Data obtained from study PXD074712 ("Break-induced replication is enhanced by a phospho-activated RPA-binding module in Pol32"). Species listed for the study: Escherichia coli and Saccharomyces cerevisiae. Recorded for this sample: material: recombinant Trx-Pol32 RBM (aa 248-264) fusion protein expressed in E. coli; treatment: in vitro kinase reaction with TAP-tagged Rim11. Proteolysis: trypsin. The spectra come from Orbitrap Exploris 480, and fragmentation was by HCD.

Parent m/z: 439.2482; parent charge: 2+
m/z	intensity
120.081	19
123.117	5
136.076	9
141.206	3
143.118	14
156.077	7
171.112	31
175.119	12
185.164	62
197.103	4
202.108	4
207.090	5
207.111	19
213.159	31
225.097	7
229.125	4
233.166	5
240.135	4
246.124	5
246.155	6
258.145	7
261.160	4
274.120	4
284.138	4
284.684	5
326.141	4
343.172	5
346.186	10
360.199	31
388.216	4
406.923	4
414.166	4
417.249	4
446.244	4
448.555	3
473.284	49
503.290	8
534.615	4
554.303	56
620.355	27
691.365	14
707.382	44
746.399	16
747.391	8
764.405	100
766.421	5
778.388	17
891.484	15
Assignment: LGSFINAR (confidence 0.99)
Mods: none
Molecular formula: C39H64N12O11
Theoretical neutral mass: 876.4818 Da
Error: +0.1 ppm
Explained intensity: 53%
Cleavages seen: 7 of 7
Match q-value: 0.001
Protein's organism: Escherichia coli
Cleavage: one end was not made by the enzyme
Peak labels:
| m/z | ion |
|---|---|
| 764.405 | y7 |
| 473.284 | y4 |
| 707.382 | y6 |
| 171.112 | b2 |
| 360.199 | y3 |
| 620.355 | y5 |
| 120.081 | imm F |
| 746.399 | y7-H2O |
| 143.118 | a2 |
| 175.119 | y1 |
| 258.145 | b3 |
| 246.155 | y2 |
| 233.166 | internal-FI-CO |
| 343.172 | y3-NH3 |
| 240.135 | b3-H2O |
| 446.244 | internal-FINA |
| 261.160 | internal-FI |